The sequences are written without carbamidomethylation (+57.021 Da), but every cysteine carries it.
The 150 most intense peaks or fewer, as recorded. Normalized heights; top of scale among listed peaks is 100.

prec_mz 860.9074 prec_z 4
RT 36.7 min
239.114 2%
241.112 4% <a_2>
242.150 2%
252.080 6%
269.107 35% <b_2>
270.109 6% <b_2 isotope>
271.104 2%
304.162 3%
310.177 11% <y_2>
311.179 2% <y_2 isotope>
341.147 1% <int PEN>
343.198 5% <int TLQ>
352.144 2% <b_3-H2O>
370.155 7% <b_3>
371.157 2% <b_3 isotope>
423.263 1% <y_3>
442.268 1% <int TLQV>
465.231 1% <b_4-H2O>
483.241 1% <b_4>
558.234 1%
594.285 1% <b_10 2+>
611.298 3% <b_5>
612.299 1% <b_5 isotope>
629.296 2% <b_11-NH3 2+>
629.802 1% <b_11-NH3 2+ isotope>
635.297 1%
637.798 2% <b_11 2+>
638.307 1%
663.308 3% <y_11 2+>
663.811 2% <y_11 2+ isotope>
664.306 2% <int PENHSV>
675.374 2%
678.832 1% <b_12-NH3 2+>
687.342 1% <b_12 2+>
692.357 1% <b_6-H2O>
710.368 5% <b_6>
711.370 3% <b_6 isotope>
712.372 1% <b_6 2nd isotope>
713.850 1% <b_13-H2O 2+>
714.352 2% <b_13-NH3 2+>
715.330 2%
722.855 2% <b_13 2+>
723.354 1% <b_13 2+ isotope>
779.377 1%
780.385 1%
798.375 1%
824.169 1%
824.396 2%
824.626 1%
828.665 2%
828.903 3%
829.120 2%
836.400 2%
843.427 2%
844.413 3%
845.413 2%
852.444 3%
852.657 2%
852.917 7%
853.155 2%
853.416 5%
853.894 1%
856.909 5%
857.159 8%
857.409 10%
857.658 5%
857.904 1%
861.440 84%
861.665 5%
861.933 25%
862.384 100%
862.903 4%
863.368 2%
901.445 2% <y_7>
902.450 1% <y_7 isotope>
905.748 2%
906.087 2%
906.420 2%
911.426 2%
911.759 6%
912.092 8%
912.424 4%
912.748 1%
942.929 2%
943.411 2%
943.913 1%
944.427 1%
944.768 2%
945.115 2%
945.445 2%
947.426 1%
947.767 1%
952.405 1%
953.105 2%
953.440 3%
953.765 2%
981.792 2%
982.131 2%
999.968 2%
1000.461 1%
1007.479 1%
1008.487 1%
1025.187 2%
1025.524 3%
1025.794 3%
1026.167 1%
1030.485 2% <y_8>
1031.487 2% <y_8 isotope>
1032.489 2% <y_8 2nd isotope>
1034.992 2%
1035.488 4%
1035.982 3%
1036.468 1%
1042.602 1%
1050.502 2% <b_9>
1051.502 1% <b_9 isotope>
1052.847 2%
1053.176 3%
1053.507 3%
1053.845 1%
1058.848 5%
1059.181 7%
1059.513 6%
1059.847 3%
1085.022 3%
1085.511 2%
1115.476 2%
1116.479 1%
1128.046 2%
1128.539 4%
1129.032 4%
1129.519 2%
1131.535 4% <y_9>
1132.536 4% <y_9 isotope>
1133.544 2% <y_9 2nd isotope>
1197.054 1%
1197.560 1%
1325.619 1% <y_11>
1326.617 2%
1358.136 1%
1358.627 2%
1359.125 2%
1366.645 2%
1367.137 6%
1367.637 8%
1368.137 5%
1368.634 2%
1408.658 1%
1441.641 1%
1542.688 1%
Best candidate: MHTLQVPENHSVALNQTTNGHTESNNYIYK
Posterior probability: 90%
Molecular formula: C147H226N44O50S | Precursor mass error: -6.1 ppm | Share of listed intensity explained: 23% | Bond coverage: 16 of 29 | Protein: Protein FAM83B (FAM83B, Q5T0W9) | Residues: 611-640 | Protein's organism: Homo sapiens | Residues the ladder does not order: M1-H2, P7-N9, L14-N19, G20-H21, S24-Y27, Y29-K30

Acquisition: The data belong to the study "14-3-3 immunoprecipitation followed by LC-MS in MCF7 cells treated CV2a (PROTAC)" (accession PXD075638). Sample: Homo sapiens. The sample: strain: MCF7; material: cells; extract: pan-14-3-3 immunoprecipitation. The peptides result from digestion with trypsin. The spectra come from Orbitrap Exploris 480, and fragmentation was by HCD.